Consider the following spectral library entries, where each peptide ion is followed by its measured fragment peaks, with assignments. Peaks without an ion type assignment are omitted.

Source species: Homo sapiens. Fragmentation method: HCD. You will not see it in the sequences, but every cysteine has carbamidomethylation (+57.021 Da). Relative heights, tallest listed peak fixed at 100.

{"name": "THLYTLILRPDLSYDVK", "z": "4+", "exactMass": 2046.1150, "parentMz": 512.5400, "mz_array": [129.103,130.087,136.077,147.114,187.109,215.104,239.115,246.183,352.200,361.210,482.275,515.265,598.302,603.334,611.307,616.313,659.876,711.387,716.420,729.397], "intensity_array": [36,30,23,55,93,12,60,82,59,11,21,25,54,100,15,37,100,26,19,23], "annotation": ["y1-H2O","y1-NH3","Y immonium","y1","int(DV-CO)","int(DV)","b2","y2","b3","y3","int(LRPD)","b4","b5-H2O","y10++","y5","b5","y11++","b6-H2O","y12++","b6"]}
Estimated confidence: confident, 99%

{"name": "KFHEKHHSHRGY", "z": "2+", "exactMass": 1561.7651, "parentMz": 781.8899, "mz_array": [110.071,249.097,267.108,285.132,395.214,413.228,414.176,532.261,542.271,602.269,619.293,635.796,644.306,670.359,709.327,717.835,756.351,772.877,773.381,789.408,876.372,893.413,944.470,1021.501,1150.543,1287.598], "intensity_array": [59,8,47,20,38,23,14,23,33,9,54,11,100,20,8,25,70,20,54,28,7,80,11,48,40,8], "annotation": ["H immonium","int(HE-H2O)","int(HE)","int(FH)","b3-H2O","b3","int(FHE)","y4","b4","y5-NH3","y5","y10-NH3++","y10++","b5","y11-NH3++","y11++","y6","prec-H2O++","prec-NH3++","b6-H2O","y7-NH3","y7","b7","y8","y9","y10"]}
Estimated confidence: confident, 99%